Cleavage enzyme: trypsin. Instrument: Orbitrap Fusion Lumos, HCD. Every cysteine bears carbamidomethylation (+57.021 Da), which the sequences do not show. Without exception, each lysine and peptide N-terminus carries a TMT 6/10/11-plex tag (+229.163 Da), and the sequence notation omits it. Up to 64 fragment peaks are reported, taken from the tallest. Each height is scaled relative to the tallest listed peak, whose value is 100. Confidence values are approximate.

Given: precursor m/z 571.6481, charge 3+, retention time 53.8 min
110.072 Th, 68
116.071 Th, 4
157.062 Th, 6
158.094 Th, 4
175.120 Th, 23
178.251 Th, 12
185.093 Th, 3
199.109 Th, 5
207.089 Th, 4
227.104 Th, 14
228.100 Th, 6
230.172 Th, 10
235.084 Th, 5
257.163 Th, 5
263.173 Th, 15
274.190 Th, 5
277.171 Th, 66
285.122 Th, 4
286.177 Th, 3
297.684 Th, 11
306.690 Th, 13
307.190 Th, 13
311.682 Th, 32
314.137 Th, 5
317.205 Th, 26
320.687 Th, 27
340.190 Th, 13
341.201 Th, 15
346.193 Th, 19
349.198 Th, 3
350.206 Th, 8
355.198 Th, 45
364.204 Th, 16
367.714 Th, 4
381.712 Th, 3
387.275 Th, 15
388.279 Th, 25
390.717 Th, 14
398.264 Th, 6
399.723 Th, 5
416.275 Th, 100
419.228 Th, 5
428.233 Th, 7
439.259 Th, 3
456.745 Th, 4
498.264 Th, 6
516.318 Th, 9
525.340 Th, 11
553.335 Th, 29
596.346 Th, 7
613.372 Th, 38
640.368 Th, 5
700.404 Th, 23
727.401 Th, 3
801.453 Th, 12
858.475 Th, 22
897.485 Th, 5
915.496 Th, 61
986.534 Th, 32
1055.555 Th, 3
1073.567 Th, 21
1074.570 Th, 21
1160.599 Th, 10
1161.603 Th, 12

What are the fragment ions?
y1+ = 175.120; y2+ = 274.190; y3+ = 387.275; y4+ = 516.318; y5+ = 613.372; y5++ = 307.190; y6+ = 700.404; y7+ = 801.453; y8+ = 858.475; y9+ = 915.496; y10+ = 986.534; y11+ = 1073.567; y12+ = 1160.599; b1+ = 317.205; b2+ = 416.275; b3+ = 553.335; b3++ = 277.171; b4+ = 640.368; b4++ = 320.687; b5+ = 727.401; b5++ = 364.204; b6++ = 399.723; b7++ = 428.233; b8++ = 456.745; y1-NH3+ = 158.094; y2-NH3+ = 257.163; y5-NH3+ = 596.346; y9-H2O+ = 897.485; y11-H2O+ = 1055.555; b2-H2O+ = 398.264; b4-H2O++ = 311.682; b5-H2O++ = 355.198; b6-H2O++ = 390.717; b7-H2O++ = 419.228; b9-H2O++ = 498.264; a2+ = 388.279; a3+ = 525.340; internal SP = 185.093; internal PE-CO = 199.109; internal PE = 227.104; internal SPE = 314.137; internal PEI = 340.190; internal PEIV = 439.259; imm(H) = 110.072; whole tag = 230.172; y11+ M+1 = 1074.570; y12+ M+1 = 1161.603

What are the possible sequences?
SVHSSAGGTSPEIVR - 0.99